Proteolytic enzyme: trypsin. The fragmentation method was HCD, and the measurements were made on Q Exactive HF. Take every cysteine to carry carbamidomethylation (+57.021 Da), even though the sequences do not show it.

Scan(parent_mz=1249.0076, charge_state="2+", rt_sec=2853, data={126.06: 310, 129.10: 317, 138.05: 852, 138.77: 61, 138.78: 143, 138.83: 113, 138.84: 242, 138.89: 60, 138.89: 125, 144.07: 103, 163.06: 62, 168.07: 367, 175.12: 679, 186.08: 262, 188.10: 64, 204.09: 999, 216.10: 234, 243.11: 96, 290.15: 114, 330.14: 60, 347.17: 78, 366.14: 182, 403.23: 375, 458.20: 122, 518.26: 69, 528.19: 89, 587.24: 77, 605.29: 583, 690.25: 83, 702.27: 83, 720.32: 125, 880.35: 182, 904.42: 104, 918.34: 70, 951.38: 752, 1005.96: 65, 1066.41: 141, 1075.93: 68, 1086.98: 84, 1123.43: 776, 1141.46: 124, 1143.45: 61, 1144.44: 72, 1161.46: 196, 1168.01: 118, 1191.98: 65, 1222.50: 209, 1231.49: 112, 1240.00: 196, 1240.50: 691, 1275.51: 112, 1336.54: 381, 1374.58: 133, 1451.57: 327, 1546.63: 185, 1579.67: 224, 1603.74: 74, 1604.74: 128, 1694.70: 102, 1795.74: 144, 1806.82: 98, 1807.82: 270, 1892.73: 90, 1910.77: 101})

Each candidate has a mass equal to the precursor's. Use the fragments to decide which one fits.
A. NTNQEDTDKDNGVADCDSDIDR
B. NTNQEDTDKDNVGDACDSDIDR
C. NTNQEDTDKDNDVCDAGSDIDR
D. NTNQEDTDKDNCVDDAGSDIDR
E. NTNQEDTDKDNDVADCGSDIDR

The peptide is NTNQEDTDKDNVGDACDSDIDR (B).

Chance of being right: 99%
Marked peaks:
175.12  y1
188.10  a2
216.10  b2
243.11  internal NQ
290.15  y2
330.14  b3
403.23  y3
458.20  b4
518.26  y4
587.24  b5
605.29  y5
702.27  b6
720.32  y6
880.35  y7
918.34  b8
951.38  y8
1066.41  y9
1075.93  y19-NH3²⁺
1123.43  y10
1141.46  y20²⁺
1143.45  b10-H2O
1144.44  b10-NH3
1161.46  b10
1191.98  y21²⁺
1222.50  y11
1240.00  precursor-H2O²⁺
1240.50  precursor-NH3²⁺
1275.51  b11
1336.54  y12
1374.58  b12
1451.57  y13
1546.63  b14
1579.67  y14
1694.70  y15
1795.74  y16
1892.73  b17
1910.77  y17